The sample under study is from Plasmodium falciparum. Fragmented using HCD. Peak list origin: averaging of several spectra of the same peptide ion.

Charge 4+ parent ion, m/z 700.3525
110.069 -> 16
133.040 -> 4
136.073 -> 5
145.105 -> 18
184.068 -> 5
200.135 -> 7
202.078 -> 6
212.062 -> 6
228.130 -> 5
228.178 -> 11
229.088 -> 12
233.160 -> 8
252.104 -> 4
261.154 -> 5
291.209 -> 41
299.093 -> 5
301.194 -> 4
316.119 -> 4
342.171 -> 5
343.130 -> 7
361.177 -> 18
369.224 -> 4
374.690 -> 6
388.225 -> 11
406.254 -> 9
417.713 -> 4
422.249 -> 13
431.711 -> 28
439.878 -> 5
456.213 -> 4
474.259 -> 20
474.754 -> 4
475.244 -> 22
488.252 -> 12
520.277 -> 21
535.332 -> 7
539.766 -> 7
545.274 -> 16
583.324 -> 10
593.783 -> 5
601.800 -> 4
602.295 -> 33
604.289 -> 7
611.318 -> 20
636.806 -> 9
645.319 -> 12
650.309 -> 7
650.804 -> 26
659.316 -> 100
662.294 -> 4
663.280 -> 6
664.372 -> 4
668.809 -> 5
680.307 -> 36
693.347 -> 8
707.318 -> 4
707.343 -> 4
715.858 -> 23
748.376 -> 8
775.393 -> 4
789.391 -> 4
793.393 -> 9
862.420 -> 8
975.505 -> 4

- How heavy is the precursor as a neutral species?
  Taking the proton mass 1.00728 off the m/z and then multiplying by 4 gives 2797.381 Da.

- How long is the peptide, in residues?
  21 residues.

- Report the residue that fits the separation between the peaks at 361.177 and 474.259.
  Taking the difference yields 113.082, in agreement with leucine or isoleucine (L/I), residue mass 113.084.

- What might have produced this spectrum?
  [iTRAQ4plex]-TDLHHNINNNIFLSNNLC[Carbamidomethyl]DNK[iTRAQ4plex]
Est. probability: 99%

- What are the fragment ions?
  imm H at 110.069, imm C(cam) at 133.040, intact tag at 145.105, internal SN-H2O at 184.068, internal NI-CO at 200.135, internal SN at 202.078, internal NI at 228.130, internal NN at 229.088, internal IF-CO at 233.160, internal HN at 252.104, internal IF at 261.154, y(1) at 291.209, internal SNN at 316.119, internal NIN at 342.171, internal NNN at 343.130, b(2) at 361.177, b(5)^2 at 374.690, y(2)-NH3 at 388.225, b(6)^2 at 431.711, b(10)^3 at 439.878, internal NINN at 456.213, b(3) at 474.259, b(7)^2 at 488.252, y(3) at 520.277, b(8)^2 at 545.274, a(4) at 583.324, b(9)-NH3^2 at 593.783, b(9)^2 at 602.295, b(4) at 611.318, b(10)-H2O^2 at 650.309, b(10)-NH3^2 at 650.804, b(10)^2 at 659.316, y(4)-H2O at 662.294, y(4)-NH3 at 663.280, y(4) at 680.307, b(11)-NH3^2 at 707.343, b(11)^2 at 715.858, b(5) at 748.376, b(12)^2 at 789.391, y(5) at 793.393, b(6) at 862.420, b(7) at 975.505

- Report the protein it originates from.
  MATH and LRR domain-containing protein PFE0570w (PFE0570w, Q8I3Z1), residues 9709 to 9729.

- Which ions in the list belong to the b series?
  b2, b3, b4, b5, b6, b7, b8, b9, b10, b11 and b12.